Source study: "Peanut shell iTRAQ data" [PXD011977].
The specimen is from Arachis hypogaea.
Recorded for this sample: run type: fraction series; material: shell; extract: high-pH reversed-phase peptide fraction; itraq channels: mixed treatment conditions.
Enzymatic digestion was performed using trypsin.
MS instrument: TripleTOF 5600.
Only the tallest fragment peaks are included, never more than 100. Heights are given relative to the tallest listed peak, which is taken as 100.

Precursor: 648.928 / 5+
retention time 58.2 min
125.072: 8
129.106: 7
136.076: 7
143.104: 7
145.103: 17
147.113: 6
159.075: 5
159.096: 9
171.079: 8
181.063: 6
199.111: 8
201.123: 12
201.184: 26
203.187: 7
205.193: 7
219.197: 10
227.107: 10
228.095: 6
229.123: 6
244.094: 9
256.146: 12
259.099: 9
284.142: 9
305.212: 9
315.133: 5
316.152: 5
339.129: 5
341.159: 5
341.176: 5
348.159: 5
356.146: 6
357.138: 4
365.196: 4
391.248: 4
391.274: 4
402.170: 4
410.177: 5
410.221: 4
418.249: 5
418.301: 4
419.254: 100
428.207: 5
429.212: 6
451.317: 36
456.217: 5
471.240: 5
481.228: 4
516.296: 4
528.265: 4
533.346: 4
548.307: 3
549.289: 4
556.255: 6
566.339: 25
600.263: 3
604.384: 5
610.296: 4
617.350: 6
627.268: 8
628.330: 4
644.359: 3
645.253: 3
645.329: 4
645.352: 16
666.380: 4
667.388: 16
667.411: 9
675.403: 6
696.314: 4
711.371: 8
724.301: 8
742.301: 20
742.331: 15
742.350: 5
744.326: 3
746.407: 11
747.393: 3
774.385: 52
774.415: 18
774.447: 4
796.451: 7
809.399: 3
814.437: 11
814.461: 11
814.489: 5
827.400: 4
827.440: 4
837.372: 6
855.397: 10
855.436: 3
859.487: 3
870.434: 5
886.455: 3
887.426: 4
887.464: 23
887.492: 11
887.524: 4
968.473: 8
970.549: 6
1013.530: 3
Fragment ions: {"y1": 451.32, "y2": 566.34, "y3": 667.39, "y4": 814.46, "y6": 970.55, "b1": 419.25, "b3": 645.35, "b4": 774.39, "b5": 887.46, "y4-H2O": 796.45, "b3-NH3": 628.33, "b5-NH3": 870.43, "a3": 617.35, "int(GAD)": 244.09, "int(PWG)": 341.16, "int(PEE)": 356.15, "whole tag": 305.21}
Candidate sequences: {"[iTRAQ8plex]-NPEEIPWGSAGADIIVESTGVFTDK[iTRAQ8plex]": "highly likely"}
PTMs: an iTRAQ 8-plex tag on the N-terminus and an iTRAQ 8-plex tag on K25; Formula: C131[13C]14H226N34[15N]2O47; Calculated monoisotopic mass: 3239.6811 Da; Bond coverage: 9 of 24; Measured neutral mass: 3239.604 Da